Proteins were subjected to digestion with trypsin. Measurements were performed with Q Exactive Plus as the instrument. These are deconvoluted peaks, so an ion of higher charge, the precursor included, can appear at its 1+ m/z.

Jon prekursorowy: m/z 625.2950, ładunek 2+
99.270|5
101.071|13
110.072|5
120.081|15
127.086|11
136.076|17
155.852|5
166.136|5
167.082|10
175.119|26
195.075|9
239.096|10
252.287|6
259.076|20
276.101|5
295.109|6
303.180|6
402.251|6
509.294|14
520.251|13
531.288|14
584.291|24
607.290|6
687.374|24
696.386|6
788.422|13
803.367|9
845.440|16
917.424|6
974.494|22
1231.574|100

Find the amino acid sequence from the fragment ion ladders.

For the precursor at m/z 625.2950 in charge state 2+, the neutral mass is 1248.575 Da.

y series from the C-terminal end, starting value H2O + H+ (19.018):
y1 175.119: +156.101 = R
y2 303.180: +128.061 = Q
y3 402.251: +99.071 = V
y4 531.288: +129.037 = E
y(n) 687.374: +156.086 = a gap that fits R, or G + V (order open)
y(n) 788.422: +101.048 = T
y(n) 845.440: +57.018 = G
y(n) 974.494: +129.054 = E
Step from the last y ion to MH+: 275.09 = a gap that fits M(+15.99) + Q (order open)

Putting the steps together: <275.09>EGT<156.086>EVQR. This is not a full sequence.

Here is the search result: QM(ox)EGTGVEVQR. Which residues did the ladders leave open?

- QM(ox): calculated 275.094, observed 275.09
- GV: calculated 156.090, observed 156.086
The peptide's calculated mass is 1248.577 Da.

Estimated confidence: 0.99
Explained peaks:
101.071: a1
175.119: y1
259.076: b2-NH3
276.101: b2
303.180: y2
402.251: y3
531.288: y4
687.374: y6
788.422: y7
845.440: y8
974.494: y9